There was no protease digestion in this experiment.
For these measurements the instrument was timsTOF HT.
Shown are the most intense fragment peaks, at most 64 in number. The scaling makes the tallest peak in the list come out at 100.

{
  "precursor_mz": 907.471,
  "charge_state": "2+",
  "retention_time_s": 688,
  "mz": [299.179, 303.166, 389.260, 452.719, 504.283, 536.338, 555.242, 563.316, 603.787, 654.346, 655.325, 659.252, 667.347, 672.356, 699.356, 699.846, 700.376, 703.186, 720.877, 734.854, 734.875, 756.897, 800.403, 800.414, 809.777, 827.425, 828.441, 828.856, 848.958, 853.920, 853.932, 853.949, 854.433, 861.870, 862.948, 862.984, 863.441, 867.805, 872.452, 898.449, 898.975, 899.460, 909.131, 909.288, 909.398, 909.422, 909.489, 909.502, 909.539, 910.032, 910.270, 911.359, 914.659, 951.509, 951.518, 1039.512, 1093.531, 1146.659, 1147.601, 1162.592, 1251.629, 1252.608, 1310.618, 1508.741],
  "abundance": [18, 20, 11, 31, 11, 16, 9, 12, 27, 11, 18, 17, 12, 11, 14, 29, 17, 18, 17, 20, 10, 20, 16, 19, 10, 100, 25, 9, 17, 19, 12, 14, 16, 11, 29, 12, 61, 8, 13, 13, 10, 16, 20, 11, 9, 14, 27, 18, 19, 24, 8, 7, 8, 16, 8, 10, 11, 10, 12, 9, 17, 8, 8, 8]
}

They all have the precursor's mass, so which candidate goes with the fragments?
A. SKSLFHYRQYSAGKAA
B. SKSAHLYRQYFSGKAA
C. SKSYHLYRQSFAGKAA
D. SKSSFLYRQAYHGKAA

A - SKSLFHYRQYSAGKAA.

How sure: 0.99
Identified fragments:
  303.17 b3
  504.28 y6
  563.32 b5
  667.35 y7
  699.36 b11 2+
  699.85 y12 2+
  700.38 b6
  734.88 b12 2+
  827.43 b14 2+
  853.95 b15-H2O 2+
  854.43 b15-NH3 2+
  862.95 b15 2+
  863.44 b7
  898.45 precursor-H2O 2+
  898.98 precursor-NH3 2+
  951.51 y9
  1147.60 b9
  1251.63 y11
  1508.74 b13-NH3